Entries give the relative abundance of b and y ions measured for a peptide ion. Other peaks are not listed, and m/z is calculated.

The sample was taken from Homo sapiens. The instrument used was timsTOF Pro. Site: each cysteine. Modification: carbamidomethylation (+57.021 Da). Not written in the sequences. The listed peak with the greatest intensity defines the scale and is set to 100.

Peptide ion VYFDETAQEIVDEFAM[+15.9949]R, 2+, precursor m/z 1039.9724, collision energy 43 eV
- m/z 263.139 (27) "b2"
- m/z 322.154 (31) "y2"
- m/z 393.191 (69) "y3"
- m/z 410.207 (52) "b3"
- m/z 525.234 (47) "b4"
- m/z 540.260 (100) "y4"
- m/z 654.277 (23) "b5"
- m/z 669.302 (31) "y5"
- m/z 755.325 (29) "b6"
- m/z 784.329 (69) "y6"
- m/z 826.362 (46) "b7"
- m/z 883.398 (41) "y7"
- m/z 954.420 (34) "b8"
- m/z 996.482 (46) "y8"
- m/z 1083.463 (19) "b9"
- m/z 1125.525 (49) "y9"
- m/z 1196.547 (33) "b10"
- m/z 1253.583 (22) "y10"
- m/z 1295.615 (16) "b11"
- m/z 1324.620 (16) "y11"
- m/z 1425.668 (17) "y12"
- m/z 1539.685 (9) "b13"
- m/z 1554.710 (23) "y13"
- m/z 1669.737 (9) "y14"

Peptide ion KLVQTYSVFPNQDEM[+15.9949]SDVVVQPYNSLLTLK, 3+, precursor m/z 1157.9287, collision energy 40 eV
- m/z 260.197 (39) "y2"
- m/z 341.255 (19) "b3"
- m/z 361.245 (100) "y3"
- m/z 469.313 (20) "b4"
- m/z 474.329 (40) "y4"
- m/z 524.805 (50) "y9++"
- m/z 570.361 (38) "b5"
- m/z 582.327 (30) "b10++"
- m/z 587.413 (28) "y5"
- m/z 588.835 (12) "y10++"
- m/z 638.369 (28) "y11++"
- m/z 674.445 (36) "y6"
- m/z 687.903 (33) "y12++"
- m/z 703.377 (22) "b12++"
- m/z 733.424 (11) "b6"
- m/z 788.488 (28) "y7"
- m/z 820.456 (5) "b7"
- m/z 825.412 (26) "b14++"
- m/z 898.930 (29) "b15++"
- m/z 919.525 (41) "b8"
- m/z 942.446 (29) "b16++"
- m/z 951.551 (18) "y8"
- m/z 976.506 (19) "y17++"
- m/z 999.959 (16) "b17++"
- m/z 1034.019 (26) "y18++"
- m/z 1048.604 (58) "y9"
- m/z 1049.494 (37) "b18++"
- m/z 1066.593 (38) "b9"
- m/z 1098.049 (20) "y19++"
- m/z 1099.028 (46) "b19++"
- m/z 1148.562 (50) "b20++"
- m/z 1155.070 (22) "y20++"
- m/z 1176.662 (18) "y10"
- m/z 1203.597 (37) "y21++"
- m/z 1212.591 (47) "b21++"
- m/z 1275.731 (17) "y11"
- m/z 1277.131 (15) "y22++"
- m/z 1277.689 (14) "b11"
- m/z 1342.649 (37) "b23++"
- m/z 1370.181 (41) "y24++"
- m/z 1374.799 (17) "y12"
- m/z 1443.187 (16) "b25++"
- m/z 1473.868 (25) "y13"
- m/z 1499.729 (5) "b26++"
- m/z 1502.236 (10) "y26++"
- m/z 1556.271 (27) "b27++"
- m/z 1606.795 (16) "b28++"
- m/z 1663.337 (21) "b29++"

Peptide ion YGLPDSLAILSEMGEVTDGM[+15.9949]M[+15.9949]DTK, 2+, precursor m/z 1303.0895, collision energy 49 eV
- m/z 248.160 (45) "y2"
- m/z 546.256 (60) "b5"
- m/z 633.288 (37) "b6"
- m/z 714.280 (85) "y6"
- m/z 746.372 (36) "b7"
- m/z 817.409 (52) "b8"
- m/z 829.307 (32) "y7"
- m/z 930.354 (53) "y8"
- m/z 930.493 (100) "b9"
- m/z 1029.423 (15) "y9"
- m/z 1043.577 (16) "b10"
- m/z 1215.487 (42) "y11"
- m/z 1562.602 (14) "y14"

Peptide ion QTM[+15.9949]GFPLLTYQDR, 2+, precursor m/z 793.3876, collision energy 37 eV
- m/z 290.146 (56) "y2"
- m/z 418.204 (43) "y3"
- m/z 434.170 (19) "b4"
- m/z 581.239 (62) "b5"
- m/z 581.268 (89) "y4"
- m/z 678.292 (34) "b6"
- m/z 682.315 (64) "y5"
- m/z 791.376 (51) "b7"
- m/z 795.400 (37) "y6"
- m/z 904.460 (34) "b8"
- m/z 908.484 (7) "y7"
- m/z 1005.507 (18) "b9"
- m/z 1005.536 (100) "y8"
- m/z 1152.605 (17) "y9"
- m/z 1168.571 (36) "b10"
- m/z 1209.626 (9) "y10"
- m/z 1356.662 (22) "y11"

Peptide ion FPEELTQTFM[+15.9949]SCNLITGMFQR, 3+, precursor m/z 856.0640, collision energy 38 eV
- m/z 303.178 (17) "y2"
- m/z 370.181 (38) "y6++"
- m/z 374.171 (18) "b3"
- m/z 450.246 (25) "y3"
- m/z 483.266 (29) "y8++"
- m/z 503.214 (14) "b4"
- m/z 540.287 (49) "y9++"
- m/z 581.286 (25) "y4"
- m/z 616.298 (52) "b5"
- m/z 638.308 (27) "y5"
- m/z 717.345 (52) "b6"
- m/z 739.356 (100) "y6"
- m/z 845.404 (15) "b7"
- m/z 852.440 (66) "y7"
- m/z 925.423 (24) "y15++"
- m/z 946.452 (21) "b8"
- m/z 965.524 (25) "y8"
- m/z 1079.567 (20) "y9"
- m/z 1093.520 (23) "b9"
- m/z 1240.555 (5) "b10"
- m/z 1326.629 (11) "y11"
- m/z 1327.588 (21) "b11"
- m/z 1601.661 (10) "b13"

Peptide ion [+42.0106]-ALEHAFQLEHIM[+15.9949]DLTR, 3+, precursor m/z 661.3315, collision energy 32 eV
- m/z 356.177 (25) "b6++"
- m/z 382.702 (100) "y6++"
- m/z 389.251 (49) "y3"
- m/z 493.241 (43) "b4"
- m/z 515.753 (56) "y8++"
- m/z 564.278 (55) "b5"
- m/z 572.295 (77) "y9++"
- m/z 609.799 (89) "b10++"
- m/z 651.313 (63) "y5"
- m/z 709.858 (59) "y11++"
- m/z 711.346 (60) "b6"
- m/z 745.377 (99) "y12++"
- m/z 764.397 (68) "y6"
- m/z 797.372 (85) "b13++"
- m/z 813.906 (78) "y13++"
- m/z 839.405 (92) "b7"
- m/z 878.428 (74) "y14++"
- m/z 901.456 (68) "y7"
- m/z 904.438 (23) "b15++"
- m/z 952.489 (61) "b8"
- m/z 1030.499 (22) "y8"
- m/z 1081.531 (21) "b9"
- m/z 1143.583 (10) "y9"

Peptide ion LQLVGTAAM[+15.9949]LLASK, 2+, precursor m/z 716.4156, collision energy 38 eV
- m/z 234.145 (57) "y2"
- m/z 242.150 (100) "b2"
- m/z 355.234 (60) "b3"
- m/z 454.302 (31) "b4"
- m/z 531.350 (37) "y5"
- m/z 612.372 (72) "b6"
- m/z 678.385 (25) "y6"
- m/z 749.423 (76) "y7"
- m/z 754.446 (48) "b8"
- m/z 820.460 (45) "y8"
- m/z 921.507 (10) "y9"
- m/z 978.529 (70) "y10"
- m/z 1014.565 (22) "b10"
- m/z 1077.597 (51) "y11"
- m/z 1190.681 (70) "y12"

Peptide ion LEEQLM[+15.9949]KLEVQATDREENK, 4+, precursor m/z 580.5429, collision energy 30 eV
- m/z 243.134 (66) "b2"
- m/z 261.156 (83) "y2"
- m/z 338.175 (53) "y5++"
- m/z 372.177 (49) "b3"
- m/z 444.728 (91) "b7++"
- m/z 446.212 (46) "y7++"
- m/z 481.731 (48) "y8++"
- m/z 500.235 (50) "b4"
- m/z 519.241 (28) "y4"
- m/z 545.760 (100) "y9++"
- m/z 565.792 (35) "b9++"
- m/z 595.294 (43) "y10++"
- m/z 613.319 (55) "b5"
- m/z 659.815 (51) "y11++"
- m/z 675.342 (75) "y5"
- m/z 716.357 (90) "y12++"
- m/z 760.355 (19) "b6"
- m/z 780.405 (59) "y13++"
- m/z 790.369 (21) "y6"
- m/z 853.923 (44) "y14++"
- m/z 888.450 (9) "b7"
- m/z 891.417 (47) "y7"
- m/z 900.962 (43) "b15++"
- m/z 910.465 (67) "y15++"
- m/z 962.454 (48) "y8"
- m/z 1090.512 (27) "y9"
- m/z 1189.581 (40) "y10"

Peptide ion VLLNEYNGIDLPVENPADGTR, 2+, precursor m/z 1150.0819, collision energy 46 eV
- m/z 326.244 (60) "b3"
- m/z 333.188 (100) "y3"
- m/z 440.287 (23) "b4"
- m/z 448.215 (86) "y4"
- m/z 519.252 (56) "y5"
- m/z 569.329 (55) "b5"
- m/z 616.305 (26) "y6"
- m/z 730.348 (57) "y7"
- m/z 732.393 (56) "b6"
- m/z 846.436 (60) "b7"
- m/z 859.390 (23) "y8"
- m/z 903.457 (14) "b8"
- m/z 958.459 (11) "y9"
- m/z 1016.541 (40) "b9"
- m/z 1055.512 (43) "y10"
- m/z 1131.568 (39) "b10"
- m/z 1168.596 (16) "y11"
- m/z 1244.652 (11) "b11"
- m/z 1283.623 (48) "y12"
- m/z 1341.705 (11) "b12"
- m/z 1567.771 (24) "y15"

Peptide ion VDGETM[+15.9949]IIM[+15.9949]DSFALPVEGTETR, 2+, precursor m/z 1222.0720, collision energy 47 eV
- m/z 401.167 (22) "b4"
- m/z 405.209 (72) "y3"
- m/z 502.214 (100) "b5"
- m/z 649.250 (84) "b6"
- m/z 692.321 (62) "y6"
- m/z 762.334 (42) "b7"
- m/z 875.418 (89) "b8"
- m/z 888.442 (83) "y8"
- m/z 1001.526 (44) "y9"
- m/z 1072.563 (69) "y10"
- m/z 1555.702 (61) "b14"
- m/z 1568.726 (67) "y14"

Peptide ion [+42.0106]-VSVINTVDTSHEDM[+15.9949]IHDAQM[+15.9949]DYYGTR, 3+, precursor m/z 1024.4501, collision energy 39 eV
- m/z 229.118 (26) "b2"
- m/z 328.187 (56) "b3"
- m/z 441.271 (67) "b4"
- m/z 496.251 (34) "y4"
- m/z 555.314 (75) "b5"
- m/z 656.361 (57) "b6"
- m/z 659.315 (53) "y5"
- m/z 686.783 (57) "y11++"
- m/z 743.325 (10) "y12++"
- m/z 755.430 (10) "b7"
- m/z 793.854 (71) "b14++"
- m/z 816.843 (56) "y13++"
- m/z 874.356 (54) "y14++"
- m/z 976.439 (10) "b17++"
- m/z 1007.407 (48) "y16++"
- m/z 1049.436 (37) "y8"
- m/z 1050.923 (100) "y17++"
- m/z 1075.987 (44) "b19++"
- m/z 1101.447 (42) "y18++"
- m/z 1120.473 (21) "y9"
- m/z 1149.504 (33) "b20++"
- m/z 1158.960 (50) "y19++"
- m/z 1207.018 (43) "b21++"
- m/z 1208.495 (42) "y20++"
- m/z 1316.040 (56) "y22++"
- m/z 1372.559 (45) "y11"
- m/z 1372.582 (51) "y23++"
- m/z 1422.116 (53) "y24++"
- m/z 1465.632 (31) "y25++"